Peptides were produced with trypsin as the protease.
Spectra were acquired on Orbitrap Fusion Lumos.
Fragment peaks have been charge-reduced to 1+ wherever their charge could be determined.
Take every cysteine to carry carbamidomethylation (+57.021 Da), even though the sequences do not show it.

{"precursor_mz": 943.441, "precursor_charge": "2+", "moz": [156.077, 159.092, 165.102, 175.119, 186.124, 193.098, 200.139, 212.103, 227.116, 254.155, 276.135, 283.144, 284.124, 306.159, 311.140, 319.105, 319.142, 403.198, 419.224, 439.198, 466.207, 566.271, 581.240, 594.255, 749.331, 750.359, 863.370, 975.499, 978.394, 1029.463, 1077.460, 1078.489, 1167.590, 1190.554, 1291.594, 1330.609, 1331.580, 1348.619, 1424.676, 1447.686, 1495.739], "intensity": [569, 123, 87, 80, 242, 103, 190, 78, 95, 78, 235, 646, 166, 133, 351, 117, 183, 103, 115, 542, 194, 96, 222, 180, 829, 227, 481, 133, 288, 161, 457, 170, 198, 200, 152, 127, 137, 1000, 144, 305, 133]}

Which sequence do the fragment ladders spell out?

The precursor's neutral mass is 1884.867 Da, given m/z 943.441 and charge 2+.

y ladder, read from the C-terminal end, beginning with water plus a proton (19.018):
y1 156.077: +137.059 = H
y2 319.142: +163.065 = Y
y3 466.207: +147.065 = F
y4 581.240: +115.033 = D
y6 749.331: +168.091 = perhaps A + P (order unknown)
y7 863.370: +114.039 = N
y8 978.394: +115.024 = D
y9 1077.460: +99.066 = V
y10 1190.554: +113.094 = L/I
y11 1291.594: +101.040 = T
y12 1348.619: +57.025 = G
y13 1447.686: +99.067 = V
The last y ion falls 438.19 short of MH+, which corresponds to residues not identified by this step

b series, N-terminal end first, starting from the mass of a proton (1.007):
b2 311.140: +310.133 = perhaps F + Y (order unknown)
b3 439.198: +128.058 = Q

Sequence with mass gaps: [gap 310.133]QVGTLVDN[gap 168.091]DFYH. Each L may be isoleucine.

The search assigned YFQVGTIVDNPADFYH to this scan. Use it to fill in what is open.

YF accounts for the 310.133 gap (calc. 310.132).
PA accounts for the 168.091 gap (calc. 168.090).
Total: 1884.868 Da calculated, 1884.867 Da from the precursor.

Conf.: confident, 99%
Fragment annotation: 156.077 is y1 | 212.103 is int(NP) | 276.135 is int(FQ) | 283.144 is a2 | 284.124 is int(PAD) | 311.140 is b2 | 319.142 is y2 | 439.198 is b3 | 466.207 is y3 | 581.240 is y4 | 594.255 is int(PADFY) | 749.331 is y6 | 863.370 is y7 | 978.394 is y8 | 1077.460 is y9 | 1190.554 is y10 | 1291.594 is y11 | 1330.609 is y12-H2O | 1331.580 is y12-NH3 | 1348.619 is y12 | 1447.686 is y13